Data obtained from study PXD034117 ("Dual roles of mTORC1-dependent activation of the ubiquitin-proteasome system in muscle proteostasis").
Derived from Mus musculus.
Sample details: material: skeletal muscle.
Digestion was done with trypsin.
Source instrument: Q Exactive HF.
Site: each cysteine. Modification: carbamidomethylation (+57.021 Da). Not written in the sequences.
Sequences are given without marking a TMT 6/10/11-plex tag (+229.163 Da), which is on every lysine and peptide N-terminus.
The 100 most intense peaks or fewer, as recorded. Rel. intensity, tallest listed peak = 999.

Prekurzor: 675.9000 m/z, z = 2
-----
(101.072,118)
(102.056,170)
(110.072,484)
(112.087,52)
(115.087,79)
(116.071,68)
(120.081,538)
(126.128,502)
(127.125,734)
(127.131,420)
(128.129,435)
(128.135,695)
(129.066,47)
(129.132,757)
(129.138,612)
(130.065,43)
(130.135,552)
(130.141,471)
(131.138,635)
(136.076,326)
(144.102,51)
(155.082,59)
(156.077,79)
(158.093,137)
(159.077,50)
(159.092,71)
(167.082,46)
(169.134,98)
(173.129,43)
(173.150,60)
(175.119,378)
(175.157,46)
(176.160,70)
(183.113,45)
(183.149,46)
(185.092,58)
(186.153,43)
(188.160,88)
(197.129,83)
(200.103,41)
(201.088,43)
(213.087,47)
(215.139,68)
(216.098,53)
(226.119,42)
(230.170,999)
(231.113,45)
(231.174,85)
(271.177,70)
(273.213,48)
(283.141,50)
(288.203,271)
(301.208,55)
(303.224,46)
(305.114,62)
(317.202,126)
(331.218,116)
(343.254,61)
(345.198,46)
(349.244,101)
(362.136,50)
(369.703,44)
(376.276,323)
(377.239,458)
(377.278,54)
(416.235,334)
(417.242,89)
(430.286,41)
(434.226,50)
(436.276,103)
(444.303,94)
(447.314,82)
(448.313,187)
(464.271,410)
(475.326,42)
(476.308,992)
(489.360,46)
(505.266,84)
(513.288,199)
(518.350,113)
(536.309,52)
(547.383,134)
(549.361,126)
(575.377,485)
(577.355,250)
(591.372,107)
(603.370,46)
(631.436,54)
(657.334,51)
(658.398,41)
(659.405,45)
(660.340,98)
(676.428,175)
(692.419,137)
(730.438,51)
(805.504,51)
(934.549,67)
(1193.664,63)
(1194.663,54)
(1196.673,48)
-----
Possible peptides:
1) TLFTLEELR	near certain
PTMs: only the fixed ones
Formula: C59[13C]4H104N13[15N]O18
Share of listed intensity explained: 52%
Backbone bonds with an ion: 8 of 8
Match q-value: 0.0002
Protein match: Unconventional myosin-Id (Myo1d, Q5SYD0)
Location: 686-694
Species: Mus musculus
Neutral mass: 1349.785 Da
Residues the ladder does not order: none
Fragment annotation:
y_1 +R: 175.12
y_2 +L: 288.20
b_1 +T: 331.22
b_2 +L: 444.30
b_3 +F: 591.37
b_4 +T: 692.42
b_5 +L: 805.50
b_6 +E: 934.55
y_1-NH3: 158.09
y_2-NH3: 271.18
a_1: 303.22
E immonium: 102.06
R-NH3 immonium: 112.09
F immonium: 120.08
whole tag: 230.17
reporter: 126.13
reporter: 127.13
reporter: 127.13
reporter: 128.13
reporter: 128.14
reporter: 129.13
reporter: 129.14
reporter: 130.14
reporter: 130.14
reporter: 131.14
whole tag isotope: 231.17